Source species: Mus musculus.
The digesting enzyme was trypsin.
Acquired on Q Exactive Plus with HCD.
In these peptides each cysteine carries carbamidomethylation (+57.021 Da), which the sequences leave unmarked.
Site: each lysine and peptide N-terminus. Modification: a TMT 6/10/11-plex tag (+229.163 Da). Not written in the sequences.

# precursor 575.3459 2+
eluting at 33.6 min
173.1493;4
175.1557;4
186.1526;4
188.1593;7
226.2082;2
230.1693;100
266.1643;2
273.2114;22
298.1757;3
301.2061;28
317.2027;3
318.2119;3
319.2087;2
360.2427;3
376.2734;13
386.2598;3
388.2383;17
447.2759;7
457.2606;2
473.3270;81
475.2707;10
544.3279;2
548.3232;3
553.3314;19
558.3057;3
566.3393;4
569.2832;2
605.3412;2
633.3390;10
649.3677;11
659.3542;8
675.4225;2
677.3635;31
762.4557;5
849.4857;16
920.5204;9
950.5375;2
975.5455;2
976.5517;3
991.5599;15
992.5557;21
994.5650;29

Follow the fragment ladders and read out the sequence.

The precursor is at m/z 575.3459, its charge is 2+, and its neutral mass is 1148.677 Da.

From a start of water plus a proton (19.018), the y ions read from the C-terminal end:
y1 376.2734: +357.2556 = K(+229.16)
y2 473.3270: +97.0536 = P
y4 675.4225: +202.0955 = perhaps A + M, or T + T (order unknown)
y5 762.4557: +87.0332 = S
y6 849.4857: +87.0300 = S
The whole peptide (MH+) lies 300.20 above the last y ion, matching A with the terminal +229.16

b ions: N-terminus first, starting mass one proton (1.007):
b1 301.2061: +300.1988 = A with the terminal +229.16
b2 388.2383: +87.0322 = S
b3 475.2707: +87.0324 = S
b5 677.3635: +202.0928 = perhaps A + M, or T + T (order unknown)
Going from the last b ion to the whole peptide (MH+ minus water): 454.31 = perhaps K(+229.16) + P (order unknown)

Reading, N- to C-terminus: ASS[202.0928]PK (unresolved stretches are given as masses).

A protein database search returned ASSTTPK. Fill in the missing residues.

Gap 202.0928 -> TT (202.095)
Calculated mass 1148.681 Da; observed 1148.677 Da.

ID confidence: almost certain, 98%
Peak assignments: 376.2734 = y1+ | 473.3270 = y2+ | 675.4225 = y4+ | 762.4557 = y5+ | 849.4857 = y6+ | 301.2061 = b1+ | 388.2383 = b2+ | 475.2707 = b3+ | 677.3635 = b5+ | 457.2606 = b3-H2O+ | 558.3057 = b4-H2O+ | 659.3542 = b5-H2O+ | 273.2114 = a1+ | 360.2427 = a2+ | 447.2759 = a3+ | 649.3677 = a5+ | 566.3393 = parent-H2O++ | 230.1693 = whole tag